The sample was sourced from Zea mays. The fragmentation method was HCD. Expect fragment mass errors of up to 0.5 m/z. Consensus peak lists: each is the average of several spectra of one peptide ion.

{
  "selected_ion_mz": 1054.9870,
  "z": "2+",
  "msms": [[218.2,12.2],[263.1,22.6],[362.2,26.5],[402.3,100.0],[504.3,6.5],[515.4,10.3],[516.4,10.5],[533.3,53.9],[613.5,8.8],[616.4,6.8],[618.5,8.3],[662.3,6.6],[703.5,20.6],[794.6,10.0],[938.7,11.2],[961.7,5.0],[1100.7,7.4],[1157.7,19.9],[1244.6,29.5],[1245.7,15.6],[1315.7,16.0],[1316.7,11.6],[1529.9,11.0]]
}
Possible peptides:
- AFVDM(+15.99)VDASGYAYAVMPSAK - probable
Modified residues: oxidation on M5
Elemental formula: C94H141N21O30S2
Calculated mass: 2107.9595 Da
Assignments:
218.2,y2
402.3,y4
533.3,y5
703.5,y7
1100.7,y10
1157.7,y11
1244.6,y12
1315.7,y13
1529.9,y15
794.6,b7
515.4,y5-H2O
516.4,y5-NH3
662.3,b6-NH3
1245.7,y12 isotope
1316.7,y13 isotope